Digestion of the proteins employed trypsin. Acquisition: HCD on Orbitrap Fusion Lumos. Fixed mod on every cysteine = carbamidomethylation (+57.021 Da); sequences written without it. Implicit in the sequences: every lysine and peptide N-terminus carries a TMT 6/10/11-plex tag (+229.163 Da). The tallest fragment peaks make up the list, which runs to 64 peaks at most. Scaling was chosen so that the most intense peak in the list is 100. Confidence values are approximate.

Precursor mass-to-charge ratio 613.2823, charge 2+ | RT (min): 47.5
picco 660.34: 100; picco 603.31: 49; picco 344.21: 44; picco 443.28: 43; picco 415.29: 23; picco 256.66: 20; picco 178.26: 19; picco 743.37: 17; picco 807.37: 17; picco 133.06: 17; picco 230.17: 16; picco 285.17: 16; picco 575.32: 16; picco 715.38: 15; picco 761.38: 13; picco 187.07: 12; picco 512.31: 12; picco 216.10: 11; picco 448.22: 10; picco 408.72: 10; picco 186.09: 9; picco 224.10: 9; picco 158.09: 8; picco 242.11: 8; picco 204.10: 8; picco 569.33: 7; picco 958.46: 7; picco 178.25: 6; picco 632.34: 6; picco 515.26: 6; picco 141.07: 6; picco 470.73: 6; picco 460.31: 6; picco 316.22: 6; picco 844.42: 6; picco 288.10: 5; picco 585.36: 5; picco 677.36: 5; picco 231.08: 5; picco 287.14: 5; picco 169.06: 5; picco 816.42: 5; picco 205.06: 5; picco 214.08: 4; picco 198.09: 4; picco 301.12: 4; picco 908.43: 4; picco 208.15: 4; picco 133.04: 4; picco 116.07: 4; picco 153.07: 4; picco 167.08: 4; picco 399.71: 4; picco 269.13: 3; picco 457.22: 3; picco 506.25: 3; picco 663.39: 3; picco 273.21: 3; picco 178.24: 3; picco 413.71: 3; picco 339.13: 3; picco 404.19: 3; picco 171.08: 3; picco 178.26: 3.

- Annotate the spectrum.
  b4+ 660.34 | b3+ 603.31 | b1+ 344.21 | b2+ 443.28 | a2+ 415.29 | b5-CH4SO+ 743.37 | b5+ 807.37 | y1+ 133.06 | tag ion 230.17 | a3+ 575.32 | y2-NH3+ 187.07 | internal-TN 216.10 | y2-H2O+ 186.09 | y2+ 204.10 | b7-CH4SO+ 958.46 | a4+ 632.34 | a1+ 316.22 | b6-CH4SO+ 844.42 | internal-TNA 287.14 | internal-GM[+15.9949] 205.06 | internal-TN-H2O 198.09 | y3-NH3+ 301.12 | b6+ 908.43 | immonium C(cam) 133.04 | internal-TNA-H2O 269.13

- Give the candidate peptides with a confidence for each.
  {"NVCGM[+15.9949]TNAN": "99%"}

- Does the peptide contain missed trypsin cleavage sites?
  Count: 0.

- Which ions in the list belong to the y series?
  y1 and y2.